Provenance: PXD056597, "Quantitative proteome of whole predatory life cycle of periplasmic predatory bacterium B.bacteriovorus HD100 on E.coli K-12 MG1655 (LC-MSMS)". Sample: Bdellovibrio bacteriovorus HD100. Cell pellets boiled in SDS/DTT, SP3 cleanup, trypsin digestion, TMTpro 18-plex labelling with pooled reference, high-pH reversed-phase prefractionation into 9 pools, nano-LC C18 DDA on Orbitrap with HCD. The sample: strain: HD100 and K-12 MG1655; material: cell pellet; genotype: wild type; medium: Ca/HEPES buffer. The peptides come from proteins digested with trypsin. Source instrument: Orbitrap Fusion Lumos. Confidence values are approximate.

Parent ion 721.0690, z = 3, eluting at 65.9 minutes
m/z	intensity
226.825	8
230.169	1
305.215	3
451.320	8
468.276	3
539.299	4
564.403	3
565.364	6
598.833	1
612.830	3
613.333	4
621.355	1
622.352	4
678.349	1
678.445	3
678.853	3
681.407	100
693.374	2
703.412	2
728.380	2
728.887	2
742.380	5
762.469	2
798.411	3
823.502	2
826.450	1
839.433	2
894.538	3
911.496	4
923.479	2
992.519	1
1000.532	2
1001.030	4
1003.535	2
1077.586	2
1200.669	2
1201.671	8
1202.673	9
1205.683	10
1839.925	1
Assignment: (tmtpro)-RETLSGEFMQINK(tmtpro)
Probability correct: 0.90
Alternative assignments: n/a
Elemental formula: C82[13C]14H159N21[15N]4O28S; Calculated mass: 2160.1858 Da; Precursor mass error: -0.3 ppm; Share of listed intensity explained: 16%; Bond coverage: 6 of 12; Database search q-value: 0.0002; Neutral mass: 2160.185 Da; Order not shown by the fragments: R1-E7
Labelled peaks:
whole tag	305.215
y1	451.320
b7++	539.299
y2	565.364
b8++	612.830
b8++ 13C	613.333
b9++	678.349
y3	678.445
b10++	742.380
b7	1077.586